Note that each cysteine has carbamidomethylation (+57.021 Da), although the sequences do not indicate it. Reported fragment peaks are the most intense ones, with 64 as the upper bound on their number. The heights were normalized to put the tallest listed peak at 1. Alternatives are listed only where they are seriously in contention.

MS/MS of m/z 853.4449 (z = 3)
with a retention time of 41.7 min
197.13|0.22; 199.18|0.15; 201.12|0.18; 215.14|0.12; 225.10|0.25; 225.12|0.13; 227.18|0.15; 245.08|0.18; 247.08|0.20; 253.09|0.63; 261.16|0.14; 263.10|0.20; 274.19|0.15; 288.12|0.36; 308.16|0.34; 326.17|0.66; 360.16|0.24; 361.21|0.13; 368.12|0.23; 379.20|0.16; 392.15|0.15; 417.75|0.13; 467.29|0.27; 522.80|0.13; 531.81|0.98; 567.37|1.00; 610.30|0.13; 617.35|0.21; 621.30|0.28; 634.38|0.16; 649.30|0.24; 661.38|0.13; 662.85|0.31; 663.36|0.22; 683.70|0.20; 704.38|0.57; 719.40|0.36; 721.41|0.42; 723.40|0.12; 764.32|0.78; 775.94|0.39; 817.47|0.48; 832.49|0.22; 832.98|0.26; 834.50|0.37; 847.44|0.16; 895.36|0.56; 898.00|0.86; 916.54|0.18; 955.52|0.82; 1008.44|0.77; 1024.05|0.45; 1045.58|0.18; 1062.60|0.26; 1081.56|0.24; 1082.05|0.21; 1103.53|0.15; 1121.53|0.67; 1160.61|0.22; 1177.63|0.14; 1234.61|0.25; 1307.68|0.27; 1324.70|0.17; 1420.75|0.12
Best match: [-17.0265]-QLTADHDMLLIFDEVISGFRVR (secure)
Modified residues: cyclisation to pyroglutamate on the N-terminus
Formula: C115H180N30O34S
Precursor error: +5.1 ppm
Share of listed intensity explained: 90%
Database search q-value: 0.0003
Protein's organism: Nitrospira moscoviensis
Neutral mass: 2557.313 Da
Peak assignments: 197.13 a2, 199.18 internal LL-CO, 201.12 internal IS, 215.14 internal LT, 225.10 internal DH-CO, 225.12 b2, 227.18 internal LL, 245.08 internal DE, 247.08 internal DM, 253.09 internal DH, 261.16 internal IF, 263.10 internal FD, 274.19 y2, 288.12 internal TAD, 308.16 b3-H2O, 326.17 b3, 360.16 internal DML, 361.21 y6(2+), 368.12 internal DHD, 379.20 b4-H2O, 392.15 internal FDE, 417.75 y7(2+), 467.29 y8(2+), 522.80 y9-H2O(2+), 531.81 y9(2+), 617.35 y5-NH3, 621.30 a6, 634.38 y5, 649.30 b6, 662.85 y11(2+), 704.38 y6-NH3, 719.40 y12(2+), 721.41 y6, 764.32 b7, 775.94 y13(2+), 817.47 y7-NH3, 832.49 y14(2+), 832.98 y14(2+) M+1, 834.50 y7, 847.44 prec-H2O(3+), 895.36 b8, 898.00 y15(2+), 916.54 y8-NH3, 955.52 y16(2+), 1008.44 b9, 1024.05 y17(2+), 1045.58 y9-NH3, 1062.60 y9, 1081.56 y18(2+), 1103.53 b10-H2O, 1121.53 b10, 1160.61 y10-NH3, 1177.63 y10, 1234.61 b11, 1307.68 y11-NH3, 1324.70 y11, 1420.75 y12-NH3

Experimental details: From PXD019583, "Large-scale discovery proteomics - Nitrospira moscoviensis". The sample analysed here came from Nitrospira moscoviensis. Digested with trypsin. Data acquired on Q Exactive.